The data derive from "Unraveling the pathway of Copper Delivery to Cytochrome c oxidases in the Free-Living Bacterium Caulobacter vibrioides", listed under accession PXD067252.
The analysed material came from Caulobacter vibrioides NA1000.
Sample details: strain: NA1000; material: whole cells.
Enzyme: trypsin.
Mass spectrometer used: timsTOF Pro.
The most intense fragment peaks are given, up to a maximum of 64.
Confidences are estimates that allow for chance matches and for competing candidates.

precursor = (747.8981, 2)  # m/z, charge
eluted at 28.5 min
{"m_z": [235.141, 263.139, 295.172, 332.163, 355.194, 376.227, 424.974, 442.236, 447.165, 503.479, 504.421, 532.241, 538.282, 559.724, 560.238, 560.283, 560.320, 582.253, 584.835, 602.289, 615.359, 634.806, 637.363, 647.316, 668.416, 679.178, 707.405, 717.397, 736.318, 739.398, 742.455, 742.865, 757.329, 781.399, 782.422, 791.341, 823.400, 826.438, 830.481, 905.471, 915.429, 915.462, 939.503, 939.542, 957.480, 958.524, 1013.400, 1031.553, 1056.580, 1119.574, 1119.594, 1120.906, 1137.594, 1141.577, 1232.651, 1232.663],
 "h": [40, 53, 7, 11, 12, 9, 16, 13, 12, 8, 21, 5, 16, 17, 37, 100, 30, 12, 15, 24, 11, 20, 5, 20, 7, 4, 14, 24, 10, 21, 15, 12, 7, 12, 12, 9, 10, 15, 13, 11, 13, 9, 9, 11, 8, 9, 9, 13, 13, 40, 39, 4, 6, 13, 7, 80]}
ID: YVIPTDKVDAVM[+15.9949]K
Certainty: high
PTMs: oxidation on M12
Elemental formula: C67H111N15O21S
Theoretical neutral mass: 1493.7800 Da
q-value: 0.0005
Fragment ions:
ion	m/z
a2	235.14
b2	263.14
b3	376.23
y10++	560.28
p-NH3++	739.40
y9-CH4SO	958.52
b9	1031.55
y10	1119.57
y11	1232.65